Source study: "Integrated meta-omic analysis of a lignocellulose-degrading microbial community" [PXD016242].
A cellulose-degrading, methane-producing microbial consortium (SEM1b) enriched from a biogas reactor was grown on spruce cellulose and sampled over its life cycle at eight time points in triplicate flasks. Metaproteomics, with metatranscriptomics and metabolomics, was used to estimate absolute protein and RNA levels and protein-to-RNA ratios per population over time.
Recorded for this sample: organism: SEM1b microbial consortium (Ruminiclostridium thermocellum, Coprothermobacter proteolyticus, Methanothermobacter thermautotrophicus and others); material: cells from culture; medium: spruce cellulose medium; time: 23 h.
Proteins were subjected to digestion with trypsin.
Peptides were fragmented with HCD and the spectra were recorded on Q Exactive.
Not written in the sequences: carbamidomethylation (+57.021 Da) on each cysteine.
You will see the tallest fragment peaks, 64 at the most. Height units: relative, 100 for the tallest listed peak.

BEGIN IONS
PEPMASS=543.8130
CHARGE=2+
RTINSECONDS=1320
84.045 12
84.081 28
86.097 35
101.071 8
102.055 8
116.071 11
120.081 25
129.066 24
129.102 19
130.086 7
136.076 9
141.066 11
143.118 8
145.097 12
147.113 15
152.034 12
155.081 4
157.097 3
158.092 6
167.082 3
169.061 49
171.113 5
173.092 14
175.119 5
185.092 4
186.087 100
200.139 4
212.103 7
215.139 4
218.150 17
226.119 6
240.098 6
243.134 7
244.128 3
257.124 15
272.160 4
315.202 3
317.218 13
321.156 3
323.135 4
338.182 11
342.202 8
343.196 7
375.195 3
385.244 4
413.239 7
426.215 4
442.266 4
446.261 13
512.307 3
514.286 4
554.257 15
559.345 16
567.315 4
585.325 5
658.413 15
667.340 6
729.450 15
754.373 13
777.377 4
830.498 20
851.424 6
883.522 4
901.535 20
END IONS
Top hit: GQATAVIEVAK
Reliability: 0.99
Also possible: none in contention
Calculated monoisotopic mass: 1085.6081 Da | Precursor error: +3.1 ppm | Share of listed intensity explained: 73% | Bonds covered: 9 of 10 | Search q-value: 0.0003 | Protein match: IMP dehydrogenase (Cthe_0681, A3DD87) | Position in protein: 328-338 | Species: Acetivibrio thermocellus | Order not fixed by the main ion series: G1-Q2
Annotation: y1 at 147.11 | y2 at 218.15 | y3 at 317.22 | y4 at 446.26 | y5 at 559.35 | y6 at 658.41 | y7 at 729.45 | y8 at 830.50 | y9 at 901.54 | b2 at 186.09 | b3 at 257.12 | y1-H2O at 129.10 | y1-NH3 at 130.09 | y2-H2O at 200.14 | y9-H2O at 883.52 | y9-H2O 2+ at 442.27 | b2-NH3 at 169.06 | b3-NH3 at 240.10 | a2 at 158.09 | int. AV-CO at 143.12 | int. AT-CO at 145.10 | int. AT-H2O at 155.08 | int. AV at 171.11 | int. AT at 173.09 | int. IE-CO at 215.14 | int. ATA-H2O at 226.12 | int. IE at 243.13 | int. ATA at 244.13 | int. TAV at 272.16 | int. VIE at 342.20 | int. ATAV at 343.20 | int. TAVI at 385.24 | int. AVIE at 413.24 | immonium E-H2O at 84.05 | immonium K-NH3 at 84.08 | immonium L/I at 86.10 | immonium Q at 101.07 | immonium E at 102.06